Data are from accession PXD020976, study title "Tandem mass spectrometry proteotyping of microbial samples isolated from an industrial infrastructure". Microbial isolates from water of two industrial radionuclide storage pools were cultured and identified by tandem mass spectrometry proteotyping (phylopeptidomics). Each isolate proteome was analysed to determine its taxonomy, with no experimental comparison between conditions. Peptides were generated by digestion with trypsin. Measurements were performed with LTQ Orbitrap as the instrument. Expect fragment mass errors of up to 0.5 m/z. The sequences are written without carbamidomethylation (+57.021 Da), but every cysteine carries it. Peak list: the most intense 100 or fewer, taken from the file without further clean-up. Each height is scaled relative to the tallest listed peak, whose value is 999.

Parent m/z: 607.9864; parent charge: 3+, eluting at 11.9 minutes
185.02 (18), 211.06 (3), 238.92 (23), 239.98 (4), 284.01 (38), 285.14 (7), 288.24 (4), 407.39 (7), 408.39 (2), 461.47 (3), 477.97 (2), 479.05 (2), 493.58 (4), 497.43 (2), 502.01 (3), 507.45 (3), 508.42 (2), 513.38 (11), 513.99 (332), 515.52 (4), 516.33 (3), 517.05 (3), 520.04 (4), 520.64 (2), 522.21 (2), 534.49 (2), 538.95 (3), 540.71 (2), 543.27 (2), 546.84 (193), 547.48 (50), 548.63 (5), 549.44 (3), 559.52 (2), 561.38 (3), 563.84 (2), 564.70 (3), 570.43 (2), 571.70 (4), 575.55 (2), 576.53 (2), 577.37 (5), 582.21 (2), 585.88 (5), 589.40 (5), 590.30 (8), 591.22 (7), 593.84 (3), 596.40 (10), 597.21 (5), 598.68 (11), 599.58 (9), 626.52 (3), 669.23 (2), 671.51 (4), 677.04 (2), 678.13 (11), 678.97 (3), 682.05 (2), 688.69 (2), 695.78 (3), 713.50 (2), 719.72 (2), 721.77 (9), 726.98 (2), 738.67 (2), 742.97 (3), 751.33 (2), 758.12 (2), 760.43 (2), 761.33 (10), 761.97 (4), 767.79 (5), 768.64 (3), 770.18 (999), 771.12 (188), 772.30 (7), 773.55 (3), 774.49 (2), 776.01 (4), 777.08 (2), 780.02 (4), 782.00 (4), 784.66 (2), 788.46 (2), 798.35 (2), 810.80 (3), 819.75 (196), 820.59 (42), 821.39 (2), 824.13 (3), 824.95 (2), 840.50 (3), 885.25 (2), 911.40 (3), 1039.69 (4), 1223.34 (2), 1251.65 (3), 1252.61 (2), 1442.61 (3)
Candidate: AIVPSGASTGQHEAVELR [0.60]
Neutral mass: 1820.937 Da
Ions assigned: b3+ 284.01 | y15+++ 513.99 | y16+++ 546.84 | y15++ 770.18 | y16++ 819.75